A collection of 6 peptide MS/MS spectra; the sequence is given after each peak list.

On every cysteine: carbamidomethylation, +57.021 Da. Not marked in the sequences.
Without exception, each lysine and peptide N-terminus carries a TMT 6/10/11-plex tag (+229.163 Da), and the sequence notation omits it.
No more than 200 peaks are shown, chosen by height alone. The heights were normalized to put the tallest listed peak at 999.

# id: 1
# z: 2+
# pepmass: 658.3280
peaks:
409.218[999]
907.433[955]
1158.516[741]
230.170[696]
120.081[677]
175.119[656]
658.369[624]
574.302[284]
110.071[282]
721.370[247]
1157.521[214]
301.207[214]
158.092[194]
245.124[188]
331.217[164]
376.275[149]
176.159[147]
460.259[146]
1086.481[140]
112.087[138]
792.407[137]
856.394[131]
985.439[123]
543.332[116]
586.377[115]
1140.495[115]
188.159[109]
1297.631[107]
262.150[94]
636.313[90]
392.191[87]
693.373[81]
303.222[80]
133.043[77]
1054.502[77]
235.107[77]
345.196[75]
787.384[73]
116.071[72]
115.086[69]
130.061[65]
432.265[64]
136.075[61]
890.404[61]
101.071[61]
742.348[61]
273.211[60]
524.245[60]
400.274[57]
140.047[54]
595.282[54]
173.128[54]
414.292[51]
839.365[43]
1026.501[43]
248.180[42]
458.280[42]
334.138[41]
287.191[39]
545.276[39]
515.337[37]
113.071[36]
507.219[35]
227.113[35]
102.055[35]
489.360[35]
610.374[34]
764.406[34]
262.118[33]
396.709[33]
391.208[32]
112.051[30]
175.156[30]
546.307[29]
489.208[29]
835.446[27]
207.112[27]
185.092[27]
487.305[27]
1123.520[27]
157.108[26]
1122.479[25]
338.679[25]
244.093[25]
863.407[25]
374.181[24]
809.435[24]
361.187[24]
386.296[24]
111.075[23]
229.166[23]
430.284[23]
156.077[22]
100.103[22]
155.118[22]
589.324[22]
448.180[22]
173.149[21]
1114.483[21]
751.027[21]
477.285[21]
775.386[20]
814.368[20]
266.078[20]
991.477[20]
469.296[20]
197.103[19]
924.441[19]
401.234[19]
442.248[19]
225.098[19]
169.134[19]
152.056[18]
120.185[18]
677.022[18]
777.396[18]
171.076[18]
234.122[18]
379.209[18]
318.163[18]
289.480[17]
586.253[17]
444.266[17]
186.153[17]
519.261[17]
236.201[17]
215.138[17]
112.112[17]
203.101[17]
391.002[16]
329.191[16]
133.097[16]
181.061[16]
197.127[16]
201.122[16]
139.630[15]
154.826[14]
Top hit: TENFADFSR
Assignment confidence: 0.99
Alternative assignments: none
Calculated mass: 1314.6407 Da | Precursor mass error: +0.6 ppm | Source protein: Protein GDAP2 homolog (gdap2, A7T167) | Residues the ladder does not order: none
Fragment annotation: 102.055: imm. E, 112.087: imm. R-NH3, 120.081: imm. F, 157.108: y1-H2O+, 158.092: y1-NH3+, 175.119: y1+, 207.112: int(FS-CO), 230.170: cleaved tag, 234.122: int(NF-CO), 235.107: int(FS), 244.093: int(EN), 245.124: y2-NH3+, 262.118: int(NF), 262.150: y2+, 303.222: a1+, 331.217: b1+, 334.138: int(FAD), 391.208: y3-H2O+, 392.191: y3-NH3+, 409.218: y3+, 432.265: a2+, 442.248: b2-H2O+, 448.180: int(NFAD), 460.259: b2+, 507.219: y4-NH3+, 524.245: y4+, 546.307: a3+, 574.302: b3+, 595.282: y5+, 693.373: a4+, 721.370: b4+, 742.348: y6+, 775.386: b5-NH3+, 792.407: b5+, 839.365: y7-NH3+, 856.394: y7+, 890.404: b6-NH3+, 907.433: b6+, 985.439: y8+, 1026.501: a7+, 1054.502: b7+, 1123.520: b8-H2O+

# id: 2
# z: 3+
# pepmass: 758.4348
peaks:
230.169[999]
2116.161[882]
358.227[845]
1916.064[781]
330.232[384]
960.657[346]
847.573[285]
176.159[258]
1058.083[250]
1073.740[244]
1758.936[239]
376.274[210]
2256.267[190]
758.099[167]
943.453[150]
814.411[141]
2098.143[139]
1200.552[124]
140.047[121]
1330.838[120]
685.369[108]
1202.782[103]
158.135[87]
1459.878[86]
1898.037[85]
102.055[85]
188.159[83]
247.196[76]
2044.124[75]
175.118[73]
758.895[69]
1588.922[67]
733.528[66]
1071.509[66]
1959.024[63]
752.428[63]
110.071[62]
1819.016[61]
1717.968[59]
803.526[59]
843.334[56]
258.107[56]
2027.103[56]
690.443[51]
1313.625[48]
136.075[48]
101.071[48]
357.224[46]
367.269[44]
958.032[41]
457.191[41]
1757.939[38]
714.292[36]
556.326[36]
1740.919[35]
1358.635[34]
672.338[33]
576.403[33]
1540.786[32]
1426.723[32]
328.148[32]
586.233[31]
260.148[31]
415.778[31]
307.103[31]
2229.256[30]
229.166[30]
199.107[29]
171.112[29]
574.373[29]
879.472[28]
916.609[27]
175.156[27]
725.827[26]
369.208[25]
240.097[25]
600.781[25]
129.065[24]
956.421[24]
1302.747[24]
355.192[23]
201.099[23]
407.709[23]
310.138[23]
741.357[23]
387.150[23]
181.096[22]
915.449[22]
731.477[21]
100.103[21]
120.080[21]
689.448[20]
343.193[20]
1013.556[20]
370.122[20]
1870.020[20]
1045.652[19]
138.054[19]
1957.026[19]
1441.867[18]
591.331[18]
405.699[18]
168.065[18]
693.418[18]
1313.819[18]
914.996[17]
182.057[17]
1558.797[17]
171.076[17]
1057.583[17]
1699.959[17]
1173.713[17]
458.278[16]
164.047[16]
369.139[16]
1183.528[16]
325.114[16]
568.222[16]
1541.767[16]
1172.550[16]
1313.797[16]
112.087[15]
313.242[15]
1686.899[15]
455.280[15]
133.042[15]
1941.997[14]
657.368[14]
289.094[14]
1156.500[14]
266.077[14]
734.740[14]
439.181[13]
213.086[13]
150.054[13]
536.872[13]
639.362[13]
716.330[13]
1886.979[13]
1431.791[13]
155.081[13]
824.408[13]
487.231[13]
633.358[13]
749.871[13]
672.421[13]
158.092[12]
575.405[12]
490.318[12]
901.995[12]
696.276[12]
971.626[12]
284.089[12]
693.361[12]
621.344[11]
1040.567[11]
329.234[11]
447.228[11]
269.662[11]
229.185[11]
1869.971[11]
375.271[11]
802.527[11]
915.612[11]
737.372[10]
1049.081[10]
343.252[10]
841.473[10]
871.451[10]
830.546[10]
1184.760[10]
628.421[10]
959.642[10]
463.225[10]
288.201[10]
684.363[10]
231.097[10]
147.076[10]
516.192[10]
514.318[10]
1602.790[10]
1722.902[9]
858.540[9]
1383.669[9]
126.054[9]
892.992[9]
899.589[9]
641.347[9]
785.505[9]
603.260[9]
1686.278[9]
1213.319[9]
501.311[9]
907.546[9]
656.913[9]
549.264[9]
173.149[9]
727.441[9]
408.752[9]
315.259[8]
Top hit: QPTEEEQEILNKK
Assignment confidence: 0.99
Alternative assignments: none
Calculated mass: 2272.2883 Da | Precursor mass error: -2.5 ppm | Source protein: 40S ribosomal protein S8 (NEMVEDRAFT_v1g195152, A7T0C1) | Residues the ladder does not order: none
Fragment annotation: 101.071: imm. Q, 102.055: imm. E, 171.112: int(PT-CO), 181.096: int(PT-H2O), 199.107: int(PT), 213.086: int(TE-H2O), 230.169: cleaved tag, 231.097: int(TE), 240.097: int(EQ-H2O), 258.107: int(EQ), 310.138: int(PTE-H2O), 328.148: int(PTE), 330.232: a1+, 358.227: b1+, 367.269: y2++, 369.139: int(EEQ-H2O), 376.274: y1+, 387.150: int(EEQ), 415.778: y3-NH3++, 455.280: b2+, 457.191: int(PTEE), 516.192: int(EEEQ), 556.326: b3+, 586.233: int(PTEEE), 639.362: y12+++, 656.913: y7-H2O++, 685.369: b4+, 714.292: int(PTEEEQ), 733.528: y2+, 752.428: precursor-H2O+++, 814.411: b5+, 830.546: y3-NH3+, 847.573: y3+, 943.453: b6+, 960.657: y4+, 1071.509: b7+, 1073.740: y5+, 1172.550: a8+, 1183.528: b8-NH3+, 1200.552: b8+, 1202.782: y6+, 1313.625: b9+, 1313.819: y7-NH3+, 1330.838: y7+, 1426.723: b10+, 1441.867: y8-H2O+, 1459.878: y8+, 1588.922: y9+, 1699.959: y10-H2O+, 1717.968: y10+, 1819.016: y11+, 1916.064: y12+

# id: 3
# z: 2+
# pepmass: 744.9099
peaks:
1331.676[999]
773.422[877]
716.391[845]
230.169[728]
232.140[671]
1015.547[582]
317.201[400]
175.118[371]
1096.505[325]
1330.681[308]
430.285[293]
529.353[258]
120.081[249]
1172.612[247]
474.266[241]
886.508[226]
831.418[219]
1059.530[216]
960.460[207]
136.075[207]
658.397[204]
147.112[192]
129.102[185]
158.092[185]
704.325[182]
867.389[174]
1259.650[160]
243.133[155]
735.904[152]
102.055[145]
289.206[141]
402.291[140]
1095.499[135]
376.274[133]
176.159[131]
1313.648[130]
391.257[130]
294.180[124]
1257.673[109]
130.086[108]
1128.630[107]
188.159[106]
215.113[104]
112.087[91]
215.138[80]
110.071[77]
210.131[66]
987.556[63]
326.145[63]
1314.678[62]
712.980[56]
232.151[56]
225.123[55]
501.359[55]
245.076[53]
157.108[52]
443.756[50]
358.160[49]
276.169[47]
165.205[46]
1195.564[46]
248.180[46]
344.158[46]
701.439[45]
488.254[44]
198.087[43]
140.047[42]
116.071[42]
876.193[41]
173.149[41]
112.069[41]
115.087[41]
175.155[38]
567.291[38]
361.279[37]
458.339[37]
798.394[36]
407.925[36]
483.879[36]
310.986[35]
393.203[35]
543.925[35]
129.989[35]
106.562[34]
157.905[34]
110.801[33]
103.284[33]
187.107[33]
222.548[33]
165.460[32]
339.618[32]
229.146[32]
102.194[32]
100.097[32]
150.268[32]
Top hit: SLVEDLELEGR
Assignment confidence: 0.99
Alternative assignments: none
Calculated mass: 1487.8034 Da | Precursor mass error: +1.2 ppm | Source protein: Cytochrome P450 (NEMVEDRAFT_v1g194368, A7SWY9) | Residues the ladder does not order: none
Fragment annotation: 102.055: imm. E, 112.087: imm. R-NH3, 157.108: y1-H2O+, 158.092: y1-NH3+, 175.118: y1+, 215.113: y2-NH3+, 215.138: int(LE-CO), 225.123: int(LE-H2O), 230.169: cleaved tag, 232.140: y2+, 243.133: int(LE), 245.076: int(ED), 289.206: a1+, 317.201: b1+, 344.158: y3-NH3+, 358.160: int(EDL), 402.291: a2+, 430.285: b2+, 474.266: y4+, 501.359: a3+, 529.353: b3+, 658.397: b4+, 716.391: y6+, 735.904: precursor-H2O++, 773.422: b5+, 831.418: y7+, 886.508: b6+, 960.460: y8+, 987.556: a7+, 1015.547: b7+, 1059.530: y9+, 1128.630: b8+, 1172.612: y10+, 1257.673: b9+

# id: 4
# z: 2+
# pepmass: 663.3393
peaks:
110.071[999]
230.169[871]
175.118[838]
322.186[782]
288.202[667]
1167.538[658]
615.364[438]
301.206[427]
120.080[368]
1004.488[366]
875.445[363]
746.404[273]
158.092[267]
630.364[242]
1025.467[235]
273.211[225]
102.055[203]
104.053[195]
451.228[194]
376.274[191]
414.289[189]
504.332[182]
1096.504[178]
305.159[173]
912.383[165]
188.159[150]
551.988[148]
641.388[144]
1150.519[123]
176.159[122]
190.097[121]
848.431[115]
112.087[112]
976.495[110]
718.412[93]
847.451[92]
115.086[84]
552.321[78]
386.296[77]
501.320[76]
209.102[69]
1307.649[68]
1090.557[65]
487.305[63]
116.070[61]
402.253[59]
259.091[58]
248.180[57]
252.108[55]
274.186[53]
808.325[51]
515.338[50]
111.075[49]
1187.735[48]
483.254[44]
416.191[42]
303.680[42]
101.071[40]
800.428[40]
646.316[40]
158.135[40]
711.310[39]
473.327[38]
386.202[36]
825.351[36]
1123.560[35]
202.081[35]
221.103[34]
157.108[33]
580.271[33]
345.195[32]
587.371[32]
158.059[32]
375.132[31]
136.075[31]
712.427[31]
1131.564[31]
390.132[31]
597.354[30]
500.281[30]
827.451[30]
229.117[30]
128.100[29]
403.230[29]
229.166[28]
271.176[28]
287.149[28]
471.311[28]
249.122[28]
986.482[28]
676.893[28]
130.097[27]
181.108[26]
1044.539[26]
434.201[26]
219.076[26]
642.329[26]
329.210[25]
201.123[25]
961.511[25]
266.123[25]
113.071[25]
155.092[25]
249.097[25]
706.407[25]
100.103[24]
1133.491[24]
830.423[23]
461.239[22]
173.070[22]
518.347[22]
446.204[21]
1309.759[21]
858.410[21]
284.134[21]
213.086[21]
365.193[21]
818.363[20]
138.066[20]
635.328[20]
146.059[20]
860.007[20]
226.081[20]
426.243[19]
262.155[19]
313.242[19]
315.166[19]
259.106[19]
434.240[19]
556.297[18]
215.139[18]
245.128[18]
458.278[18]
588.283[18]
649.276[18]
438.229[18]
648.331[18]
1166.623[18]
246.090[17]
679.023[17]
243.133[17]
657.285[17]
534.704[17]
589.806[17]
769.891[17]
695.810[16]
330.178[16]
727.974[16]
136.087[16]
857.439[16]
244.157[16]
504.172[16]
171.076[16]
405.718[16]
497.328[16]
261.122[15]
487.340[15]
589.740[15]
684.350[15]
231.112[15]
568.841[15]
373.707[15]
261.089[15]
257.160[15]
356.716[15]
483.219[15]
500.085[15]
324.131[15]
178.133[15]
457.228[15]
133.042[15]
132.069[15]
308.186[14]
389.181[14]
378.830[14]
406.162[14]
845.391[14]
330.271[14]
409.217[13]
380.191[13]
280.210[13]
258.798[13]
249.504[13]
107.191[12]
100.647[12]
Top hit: ALSNMEEFR
Assignment confidence: 0.99
Alternative assignments: none
Calculated mass: 1324.6648 Da | Precursor mass error: -0.6 ppm | Source protein: AAA+ ATPase domain-containing protein (NEMVEDRAFT_v1g159788, A7RKK0) | Residues the ladder does not order: none
Fragment annotation: 102.055: imm. E, 104.053: imm. M, 112.087: imm. R-NH3, 120.080: imm. F, 157.108: y1-H2O+, 158.092: y1-NH3+, 175.118: y1+, 201.123: int(LS), 202.081: int(SN), 230.169: cleaved tag, 246.090: int(NM), 259.091: int(EE), 261.089: int(ME), 273.211: a1+, 301.206: b1+, 305.159: y2-NH3+, 315.166: int(LSN), 322.186: y2+, 375.132: int(NME), 386.296: a2+, 390.132: int(MEE), 406.162: int(EEF), 414.289: b2+, 434.201: y3-NH3+, 446.204: int(LSNM), 451.228: y3+, 473.327: a3+, 501.320: b3+, 504.172: int(NMEE), 580.271: y4+, 587.371: a4+, 597.354: b4-H2O+, 615.364: b4+, 711.310: y5+, 718.412: a5+, 746.404: b5+, 808.325: y6-NH3+, 825.351: y6+, 847.451: a6+, 857.439: b6-H2O+, 875.445: b6+, 912.383: y7+, 976.495: a7+, 986.482: b7-H2O+, 1004.488: b7+, 1025.467: y8+

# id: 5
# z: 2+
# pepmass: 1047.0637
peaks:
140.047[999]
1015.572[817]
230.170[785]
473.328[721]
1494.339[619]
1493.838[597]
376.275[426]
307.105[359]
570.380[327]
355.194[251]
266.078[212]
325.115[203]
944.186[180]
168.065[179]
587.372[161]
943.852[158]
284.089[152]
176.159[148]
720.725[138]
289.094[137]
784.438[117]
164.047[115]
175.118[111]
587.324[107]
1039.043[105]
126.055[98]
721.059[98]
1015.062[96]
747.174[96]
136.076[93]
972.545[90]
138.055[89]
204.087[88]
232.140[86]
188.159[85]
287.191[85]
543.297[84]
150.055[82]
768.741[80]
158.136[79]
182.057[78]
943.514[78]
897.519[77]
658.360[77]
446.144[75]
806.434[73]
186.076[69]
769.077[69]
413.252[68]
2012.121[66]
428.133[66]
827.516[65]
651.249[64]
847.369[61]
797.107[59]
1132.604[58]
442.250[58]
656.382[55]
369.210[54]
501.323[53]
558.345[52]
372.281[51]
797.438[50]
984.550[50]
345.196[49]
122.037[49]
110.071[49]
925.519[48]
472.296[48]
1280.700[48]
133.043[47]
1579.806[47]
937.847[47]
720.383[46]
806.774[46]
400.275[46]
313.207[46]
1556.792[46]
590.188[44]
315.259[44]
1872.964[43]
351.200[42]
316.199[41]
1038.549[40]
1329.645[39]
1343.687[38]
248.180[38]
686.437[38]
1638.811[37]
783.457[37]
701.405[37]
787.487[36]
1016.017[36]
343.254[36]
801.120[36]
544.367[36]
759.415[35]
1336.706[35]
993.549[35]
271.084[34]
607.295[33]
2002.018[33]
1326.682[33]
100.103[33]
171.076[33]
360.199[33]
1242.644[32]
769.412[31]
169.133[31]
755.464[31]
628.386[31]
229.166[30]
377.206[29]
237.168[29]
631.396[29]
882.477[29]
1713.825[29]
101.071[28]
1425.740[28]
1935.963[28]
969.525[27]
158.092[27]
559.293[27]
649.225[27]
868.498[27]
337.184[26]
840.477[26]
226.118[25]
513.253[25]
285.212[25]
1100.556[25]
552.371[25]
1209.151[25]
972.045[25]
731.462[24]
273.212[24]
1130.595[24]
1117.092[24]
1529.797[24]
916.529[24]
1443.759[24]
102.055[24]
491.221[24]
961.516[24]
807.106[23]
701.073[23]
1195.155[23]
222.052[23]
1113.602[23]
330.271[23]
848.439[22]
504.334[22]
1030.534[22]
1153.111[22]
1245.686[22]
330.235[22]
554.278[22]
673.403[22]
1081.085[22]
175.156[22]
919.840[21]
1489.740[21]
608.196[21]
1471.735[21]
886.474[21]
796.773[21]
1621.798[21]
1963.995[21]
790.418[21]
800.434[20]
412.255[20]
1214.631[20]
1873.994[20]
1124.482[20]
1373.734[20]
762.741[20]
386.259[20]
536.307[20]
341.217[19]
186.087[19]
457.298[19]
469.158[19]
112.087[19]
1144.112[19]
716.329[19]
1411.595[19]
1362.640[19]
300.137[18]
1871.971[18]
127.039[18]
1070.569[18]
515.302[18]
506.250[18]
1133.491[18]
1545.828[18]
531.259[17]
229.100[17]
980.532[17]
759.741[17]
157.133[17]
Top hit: M[Oxidation]ETLQLSEETVNPK
Assignment confidence: 0.90
Alternative assignments: none
Calculated mass: 2092.1128 Da | Precursor mass error: +0.0 ppm | Source protein: non-specific serine/threonine protein kinase (NEMVEDRAFT_v1g232710, A7S521) | Residues the ladder does not order: S7-E8
Fragment annotation: 101.071: imm. Q, 102.055: imm. E, 230.170: cleaved tag, 376.275: y1+, 377.206: b1+, 442.250: b2-CH4SO+, 473.328: y2+, 506.250: b2+, 543.297: b3-CH4SO+, 587.372: y3+, 607.295: b3+, 656.382: b4-CH4SO+, 686.437: y4+, 720.383: b4+, 784.438: b5-CH4SO+, 787.487: y5+, 848.439: b5+, 897.519: b6-CH4SO+, 916.529: y6+, 943.514: b6-H2O+, 961.516: b6+, 984.550: b7-CH4SO+, 1015.062: precursor-CH4SO++, 1030.534: b7-H2O+, 1038.549: precursor-NH3++, 1113.602: b8-CH4SO+, 1132.604: y8+, 1242.644: b9-CH4SO+, 1245.686: y9+, 1343.687: b10-CH4SO+, 1373.734: y10+, 1489.740: b11-NH3+, 1556.792: b12-CH4SO+

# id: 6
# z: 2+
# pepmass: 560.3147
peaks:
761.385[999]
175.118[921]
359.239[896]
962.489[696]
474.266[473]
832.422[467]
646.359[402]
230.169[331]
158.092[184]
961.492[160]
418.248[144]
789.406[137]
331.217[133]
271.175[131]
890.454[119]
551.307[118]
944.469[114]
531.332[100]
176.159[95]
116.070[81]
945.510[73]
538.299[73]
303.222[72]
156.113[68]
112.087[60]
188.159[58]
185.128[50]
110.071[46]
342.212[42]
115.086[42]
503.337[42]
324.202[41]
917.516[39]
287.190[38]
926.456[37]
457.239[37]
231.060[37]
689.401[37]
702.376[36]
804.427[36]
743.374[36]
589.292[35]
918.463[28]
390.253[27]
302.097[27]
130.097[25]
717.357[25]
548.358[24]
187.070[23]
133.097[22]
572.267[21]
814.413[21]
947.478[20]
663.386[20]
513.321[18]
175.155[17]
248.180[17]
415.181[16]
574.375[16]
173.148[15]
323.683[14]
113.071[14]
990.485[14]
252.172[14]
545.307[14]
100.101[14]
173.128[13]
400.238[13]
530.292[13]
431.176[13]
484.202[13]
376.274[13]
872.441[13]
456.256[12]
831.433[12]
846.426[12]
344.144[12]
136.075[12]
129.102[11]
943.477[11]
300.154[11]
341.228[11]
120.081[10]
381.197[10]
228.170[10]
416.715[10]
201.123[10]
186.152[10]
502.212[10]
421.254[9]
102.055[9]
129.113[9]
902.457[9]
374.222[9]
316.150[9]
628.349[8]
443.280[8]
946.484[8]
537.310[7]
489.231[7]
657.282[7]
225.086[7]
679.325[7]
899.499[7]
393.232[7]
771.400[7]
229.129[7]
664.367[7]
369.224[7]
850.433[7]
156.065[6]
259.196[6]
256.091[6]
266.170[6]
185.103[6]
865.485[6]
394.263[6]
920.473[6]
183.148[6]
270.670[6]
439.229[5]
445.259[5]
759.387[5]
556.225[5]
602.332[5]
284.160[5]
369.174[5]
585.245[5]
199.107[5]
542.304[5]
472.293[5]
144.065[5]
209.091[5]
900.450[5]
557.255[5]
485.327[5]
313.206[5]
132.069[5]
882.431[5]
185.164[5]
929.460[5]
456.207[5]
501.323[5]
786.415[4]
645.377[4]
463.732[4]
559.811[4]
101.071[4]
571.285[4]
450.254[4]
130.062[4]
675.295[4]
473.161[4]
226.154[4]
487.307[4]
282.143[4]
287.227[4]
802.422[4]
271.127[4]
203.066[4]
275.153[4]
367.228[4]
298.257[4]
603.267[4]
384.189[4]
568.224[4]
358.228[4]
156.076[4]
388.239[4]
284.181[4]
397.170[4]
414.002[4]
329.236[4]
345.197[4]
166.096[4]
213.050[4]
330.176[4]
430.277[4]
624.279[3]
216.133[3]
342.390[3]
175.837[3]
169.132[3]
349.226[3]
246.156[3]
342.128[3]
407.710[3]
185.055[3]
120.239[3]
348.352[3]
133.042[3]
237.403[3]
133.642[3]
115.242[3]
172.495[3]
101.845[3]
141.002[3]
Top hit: TSIDDALR
Assignment confidence: 0.99
Alternative assignments: none
Calculated mass: 1118.6134 Da | Precursor mass error: +1.3 ppm | Source protein: Lamin (NEMVEDRAFT_v1g170348, A7SGD1) | Residues the ladder does not order: none
Fragment annotation: 112.087: imm. R-NH3, 129.113: imm. R, 158.092: y1-NH3+, 173.128: int(SI-CO), 175.118: y1+, 185.128: int(AL), 187.070: int(DA), 201.123: int(SI), 203.066: int(DD-CO), 230.169: cleaved tag, 231.060: int(DD), 271.175: y2-NH3+, 300.154: int(DAL), 302.097: int(DDA), 303.222: a1+, 316.150: int(SID), 331.217: b1+, 341.228: y3-H2O+, 342.212: y3-NH3+, 344.144: int(IDD), 359.239: y3+, 390.253: a2+, 400.238: b2-H2O+, 415.181: int(IDDA), 418.248: b2+, 431.176: int(SIDD), 456.256: y4-H2O+, 457.239: y4-NH3+, 474.266: y4+, 503.337: a3+, 513.321: b3-H2O+, 531.332: b3+, 551.307: precursor-H2O++, 571.285: y5-H2O+, 572.267: y5-NH3+, 589.292: y5+, 628.349: b4-H2O+, 646.359: b4+, 702.376: y6+, 743.374: b5-H2O+, 761.385: b5+, 771.400: y7-H2O+, 789.406: y7+, 804.427: a6+, 814.413: b6-H2O+, 832.422: b6+, 917.516: a7+, 945.510: b7+

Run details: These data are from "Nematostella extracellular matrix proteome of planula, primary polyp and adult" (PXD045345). The material is from Nematostella vectensis. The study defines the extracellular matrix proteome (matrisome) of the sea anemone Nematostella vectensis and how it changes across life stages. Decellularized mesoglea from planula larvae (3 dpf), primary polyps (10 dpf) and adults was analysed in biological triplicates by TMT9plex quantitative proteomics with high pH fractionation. Digestion was done with trypsin. What were the spectra measured on? Q Exactive.